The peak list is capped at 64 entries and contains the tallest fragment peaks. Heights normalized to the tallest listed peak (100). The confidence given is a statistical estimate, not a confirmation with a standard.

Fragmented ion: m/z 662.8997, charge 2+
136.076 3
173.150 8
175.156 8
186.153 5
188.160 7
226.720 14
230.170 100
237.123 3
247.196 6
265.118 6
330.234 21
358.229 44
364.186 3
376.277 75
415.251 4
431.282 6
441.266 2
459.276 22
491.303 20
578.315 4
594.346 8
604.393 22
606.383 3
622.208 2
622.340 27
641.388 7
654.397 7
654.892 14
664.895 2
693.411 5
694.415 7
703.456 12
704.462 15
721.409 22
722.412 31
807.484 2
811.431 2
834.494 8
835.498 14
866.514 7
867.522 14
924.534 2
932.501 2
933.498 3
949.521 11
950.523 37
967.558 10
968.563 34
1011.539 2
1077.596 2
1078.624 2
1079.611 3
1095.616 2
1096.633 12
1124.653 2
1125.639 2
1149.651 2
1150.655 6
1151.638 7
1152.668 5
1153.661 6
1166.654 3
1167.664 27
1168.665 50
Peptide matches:
- (+229.16)-QTYVLDK(+229.16) 90%
Modifications: a TMT 6/10/11-plex tag on the N-terminus and a TMT 6/10/11-plex tag on K7; Precursor mass error: +3.4 ppm; Explained intensity: 54%
Peak assignments: 136.08 -> immonium Y; 230.17 -> cleaved tag; 237.12 -> internal-TY-CO; 265.12 -> internal-TY; 330.23 -> a(1); 358.23 -> b(1); 364.19 -> internal-TYV; 376.28 -> y(1); 431.28 -> a(2); 441.27 -> b(2)-H2O; 459.28 -> b(2); 491.30 -> y(2); 594.35 -> a(3); 604.39 -> y(3); 622.34 -> b(3); 693.41 -> a(4); 703.46 -> y(4); 721.41 -> b(4); 834.49 -> b(5); 866.51 -> y(5); 932.50 -> b(6)-NH3; 949.52 -> b(6); 967.56 -> y(6)

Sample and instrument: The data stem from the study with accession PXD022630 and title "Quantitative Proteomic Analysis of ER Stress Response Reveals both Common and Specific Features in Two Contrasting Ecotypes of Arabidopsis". The sample derives from Arabidopsis thaliana. The study compares the proteome response to endoplasmic reticulum stress, induced by tunicamycin, in seedlings of two Arabidopsis ecotypes (Col and Ler) differing in stress sensitivity, with a bzip28 bzip60 double mutant in the Col background as a further control. Untreated and treated seedlings were analysed in three biological replicates using TMT isobaric labelling, so each run holds a mix of conditions. Sample conditions: material: whole seedlings. Enzymatic digestion was performed using trypsin. The peptide ions were fragmented by HCD; the mass spectrometer was Q Exactive.